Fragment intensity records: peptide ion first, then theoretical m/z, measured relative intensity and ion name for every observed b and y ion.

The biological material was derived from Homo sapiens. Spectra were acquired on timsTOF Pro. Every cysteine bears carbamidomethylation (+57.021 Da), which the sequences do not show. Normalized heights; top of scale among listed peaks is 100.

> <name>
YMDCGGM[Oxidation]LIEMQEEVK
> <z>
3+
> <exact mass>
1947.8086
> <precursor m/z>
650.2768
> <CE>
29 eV
375.224=84[y3] 570.169=95[b4] 770.346=100[y13²⁺] 827.860=50[y14²⁺]

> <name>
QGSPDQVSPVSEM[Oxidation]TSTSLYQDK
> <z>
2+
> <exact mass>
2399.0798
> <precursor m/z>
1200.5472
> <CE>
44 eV
485.199=71[b5] 553.262=55[y4] 712.326=60[b7] 799.358=100[b8] 896.411=58[b9]
941.457=70[y8] 1082.511=17[b11]

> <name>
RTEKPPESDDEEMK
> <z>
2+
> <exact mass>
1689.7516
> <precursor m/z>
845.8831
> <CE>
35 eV
387.199=71[b3] 407.196=62[y3] 536.238=74[y4] 1284.570=100[b11] 1413.613=42[b12]

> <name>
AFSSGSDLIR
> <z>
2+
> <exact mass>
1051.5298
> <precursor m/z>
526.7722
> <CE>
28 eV
288.203=100[y2] 516.314=37[y4] 537.230=51[b6] 765.341=49[b8] 878.425=28[b9]

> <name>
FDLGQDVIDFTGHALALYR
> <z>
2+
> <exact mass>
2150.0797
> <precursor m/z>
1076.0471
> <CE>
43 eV
376.187=65[b3] 433.208=23[b4] 451.266=71[y3] 522.303=51[y4] 676.294=7[b6]
706.425=34[y6] 775.362=32[b7] 888.446=100[b8] 1001.553=37[y9] 1003.473=43[b9]
1148.621=29[y10] 1263.648=66[y11]

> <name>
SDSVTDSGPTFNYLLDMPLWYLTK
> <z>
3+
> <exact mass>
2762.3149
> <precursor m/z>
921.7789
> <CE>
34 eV
248.160=60[y2] 290.098=62[b3] 361.245=100[y3] 389.167=78[b4] 490.214=91[b5]
524.308=46[y4] 605.241=47[b6] 640.341=90[y10²⁺] 692.273=34[b7] 749.295=49[b8]
920.524=10[y7] 1036.532=53[y17²⁺] 1051.564=16[y8] 1094.464=7[b11] 1208.507=30[b12]

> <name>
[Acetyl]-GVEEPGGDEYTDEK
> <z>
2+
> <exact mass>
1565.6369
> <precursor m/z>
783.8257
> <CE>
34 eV
391.182=65[y3] 492.230=100[y4] 668.289=30[b7] 783.316=46[b8] 784.336=76[y6]
912.358=17[b9] 1075.422=60[b10] 1176.469=38[b11]

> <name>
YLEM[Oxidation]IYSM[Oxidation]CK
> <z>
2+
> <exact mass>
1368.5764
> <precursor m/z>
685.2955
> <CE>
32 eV
277.155=54[b2] 307.143=37[y2] 406.197=88[b3] 454.179=40[y3] 541.211=63[y4]
553.233=61[b4] 666.317=32[b5] 704.274=47[y5] 817.358=100[y6] 829.380=53[b6]
964.394=33[y7] 1093.436=62[y8]